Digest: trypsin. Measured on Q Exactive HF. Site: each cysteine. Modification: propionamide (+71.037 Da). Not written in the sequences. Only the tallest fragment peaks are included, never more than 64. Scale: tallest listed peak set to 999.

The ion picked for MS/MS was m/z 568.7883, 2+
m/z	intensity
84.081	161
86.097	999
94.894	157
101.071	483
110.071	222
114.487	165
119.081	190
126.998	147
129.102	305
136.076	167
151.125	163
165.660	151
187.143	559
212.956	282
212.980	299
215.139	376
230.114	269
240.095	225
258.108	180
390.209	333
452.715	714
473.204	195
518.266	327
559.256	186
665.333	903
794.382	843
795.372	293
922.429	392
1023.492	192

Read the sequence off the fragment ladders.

The precursor at m/z 568.7883, charge 2+, has a neutral mass of 1135.562 Da.

y ions in order from the C-terminus, measured from water plus a proton (19.018):
y? 390.209: +371.191 = residues not identified by this step
y? 518.266: +128.057 = Q
y? 665.333: +147.067 = F
y? 794.382: +129.049 = E
y? 922.429: +128.047 = Q
y? 1023.492: +101.063 = T
Spacing between the final y ion and MH+: 113.08 = L/I

Together the steps give LTQEFQ[371.191 Da], with each open stretch written as its mass. Mass does not tell L from I, so L stands for either.

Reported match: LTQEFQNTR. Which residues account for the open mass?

371.191 = NTR (calculated 371.192)
Its calculated mass is 1135.562 Da, and the precursor gives 1135.562.

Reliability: secure, 99%
Explained peaks: immonium L/I (86.097) | immonium Q (101.071) | a2 (187.143) | b2 (215.139) | int. TQ (230.114) | int. QE (258.108) | y3 (390.209) | y7-18(2+) (452.715) | y4 (518.266) | y5 (665.333) | y6 (794.382) | y7 (922.429) | y8 (1023.492)